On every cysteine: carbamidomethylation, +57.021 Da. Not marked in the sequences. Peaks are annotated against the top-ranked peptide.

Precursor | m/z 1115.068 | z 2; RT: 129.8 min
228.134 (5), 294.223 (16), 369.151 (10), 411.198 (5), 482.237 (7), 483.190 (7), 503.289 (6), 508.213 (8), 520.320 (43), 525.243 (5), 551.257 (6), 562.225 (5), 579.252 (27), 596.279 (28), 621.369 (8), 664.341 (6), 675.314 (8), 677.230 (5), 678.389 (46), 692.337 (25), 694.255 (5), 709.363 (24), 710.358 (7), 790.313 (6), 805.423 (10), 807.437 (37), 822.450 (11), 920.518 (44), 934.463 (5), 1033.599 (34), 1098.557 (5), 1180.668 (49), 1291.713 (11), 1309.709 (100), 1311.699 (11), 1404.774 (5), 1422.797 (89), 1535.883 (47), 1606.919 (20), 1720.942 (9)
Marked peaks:
y2 +IR(+6)	294.223
y4 +PE	520.320
y5 +T	621.369
y6 +G	678.389
y7 +E	807.437
y8 +L	920.518
y9 +L	1033.599
y10 +F	1180.668
y11 +E	1309.709
y12 +I	1422.797
y13 +L	1535.883
y14 +A	1606.919
b2 +LN	228.134
b6	694.255
y4-NH3	503.289
y11-H2O	1291.713
y12-H2O	1404.774
b4-H3PO4	411.198
b5-H3PO4	525.243
b6-H3PO4	596.279
b6-NH3	677.230
b7-H3PO4	709.363
b7-NH3	790.313
b8-H3PO4	822.450
b10-H3PO4	1098.557
Peptide matches:
1. LNS(ph)NNALIEFLLEGTPEIR(+6) (0.99)
Mods: phosphorylation on S3 and a heavy SILAC label on R19; Elemental formula: C89[13C]6H156N25O34P; Theoretical neutral mass: 2228.1185 Da; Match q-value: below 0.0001; Protein: Conserved oligomeric Golgi complex subunit 3 (COG3, Q96JB2); Residues: 661-679; Protein's organism: Homo sapiens; Measured neutral mass: 2228.121 Da

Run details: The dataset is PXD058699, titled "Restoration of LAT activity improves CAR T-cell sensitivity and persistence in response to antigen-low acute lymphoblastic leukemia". The origin of the sample is Homo sapiens. Sample conditions: strain: Jurkat (CD22BBz CAR clone) co-incubated with NALM6; material: cells; time: 15 min co-incubation; extract: phosphopeptides (TiO2 and Fe-NTA enrichment); fraction: high pH fraction 5. The protease here was trypsin. The instrument in this experiment was Q Exactive HF-X; ions were fragmented by HCD.